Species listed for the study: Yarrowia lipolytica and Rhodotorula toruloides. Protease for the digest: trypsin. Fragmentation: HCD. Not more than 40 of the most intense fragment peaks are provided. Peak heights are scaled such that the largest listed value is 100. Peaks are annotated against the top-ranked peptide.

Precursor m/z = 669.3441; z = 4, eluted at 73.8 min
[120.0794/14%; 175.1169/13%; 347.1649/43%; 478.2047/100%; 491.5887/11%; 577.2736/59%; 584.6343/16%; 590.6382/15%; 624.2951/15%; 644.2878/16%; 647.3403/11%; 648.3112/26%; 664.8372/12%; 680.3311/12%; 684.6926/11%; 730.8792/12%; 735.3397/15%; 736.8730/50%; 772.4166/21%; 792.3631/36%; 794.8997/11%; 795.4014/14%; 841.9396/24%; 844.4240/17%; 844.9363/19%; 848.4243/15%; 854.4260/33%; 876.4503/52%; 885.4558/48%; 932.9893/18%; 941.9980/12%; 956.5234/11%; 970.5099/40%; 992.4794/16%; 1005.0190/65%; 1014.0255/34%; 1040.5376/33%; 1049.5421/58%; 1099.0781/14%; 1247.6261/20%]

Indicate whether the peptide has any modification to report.
Yes, it carries N-ethylmaleimide on C4.

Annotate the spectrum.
{"175.12": "y1", "347.16": "y3", "478.20": "y4", "577.27": "y5", "648.31": "y6", "735.34": "y7", "792.36": "y8", "992.48": "y10", "854.43": "y23+++", "1247.63": "b10", "736.87": "b12++", "491.59": "b12+++", "841.94": "b14++", "885.46": "b15++", "590.64": "b15+++", "942.00": "b16++", "970.51": "b17++", "647.34": "b17+++", "1014.03": "b18++", "1049.54": "b19++", "1099.08": "b20++", "876.45": "b15-H2O++", "932.99": "b16-H2O++", "1005.02": "b18-H2O++", "1040.54": "b19-H2O++", "664.84": "precursor-H2O++++", "120.08": "Imm-F"}

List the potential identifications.
IPFC(nem)RPASLHPQPLSLGSAVMGDR 99%

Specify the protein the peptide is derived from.
Transmembrane 9 superfamily member (RHTO0S_06e03422g, A0A061AWM5, Rhodotorula toruloides), residues 64 to 87; number of other genes with the same peptide: 2.